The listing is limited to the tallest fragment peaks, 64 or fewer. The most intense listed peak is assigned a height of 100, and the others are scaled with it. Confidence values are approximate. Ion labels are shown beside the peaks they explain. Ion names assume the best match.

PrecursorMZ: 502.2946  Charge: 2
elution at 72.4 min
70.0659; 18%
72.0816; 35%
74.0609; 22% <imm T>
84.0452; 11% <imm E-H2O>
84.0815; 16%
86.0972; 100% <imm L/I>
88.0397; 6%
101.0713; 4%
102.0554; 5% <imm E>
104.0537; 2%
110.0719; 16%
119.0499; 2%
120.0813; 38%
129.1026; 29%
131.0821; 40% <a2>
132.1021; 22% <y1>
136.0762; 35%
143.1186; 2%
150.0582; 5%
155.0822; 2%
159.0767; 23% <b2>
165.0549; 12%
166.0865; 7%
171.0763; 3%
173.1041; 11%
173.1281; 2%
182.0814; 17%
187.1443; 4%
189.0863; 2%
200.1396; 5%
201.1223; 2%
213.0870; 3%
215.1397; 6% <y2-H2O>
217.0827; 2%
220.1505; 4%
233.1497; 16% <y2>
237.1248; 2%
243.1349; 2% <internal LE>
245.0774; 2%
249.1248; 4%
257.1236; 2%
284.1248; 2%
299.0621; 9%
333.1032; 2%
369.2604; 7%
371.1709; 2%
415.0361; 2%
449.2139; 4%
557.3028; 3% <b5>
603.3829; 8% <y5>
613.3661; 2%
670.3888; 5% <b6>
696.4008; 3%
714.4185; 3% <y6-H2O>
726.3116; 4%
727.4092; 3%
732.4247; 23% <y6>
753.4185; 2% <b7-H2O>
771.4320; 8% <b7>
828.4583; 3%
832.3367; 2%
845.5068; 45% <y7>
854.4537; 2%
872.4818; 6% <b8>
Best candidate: SALERLTTL
P(correct): 99%
Alternatives: none found
PTMs: none
Molecular formula: C43H78N12O15
Calculated monoisotopic mass: 1002.5710 Da
Precursor mass error: +3.7 ppm
Intensity explained: 51%
Bonds covered: 7 of 8
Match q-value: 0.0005
Protein: Spectrin beta chain, non-erythrocytic 1 (SPTBN1, Q01082)
Organism: Homo sapiens

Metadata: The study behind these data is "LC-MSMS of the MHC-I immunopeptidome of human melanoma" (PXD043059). The sample comes from Homo sapiens. Sample conditions: extract: MHC class I immunoprecipitated peptides. Enzyme: none (no digestion step). Acquisition was done on orbitrap.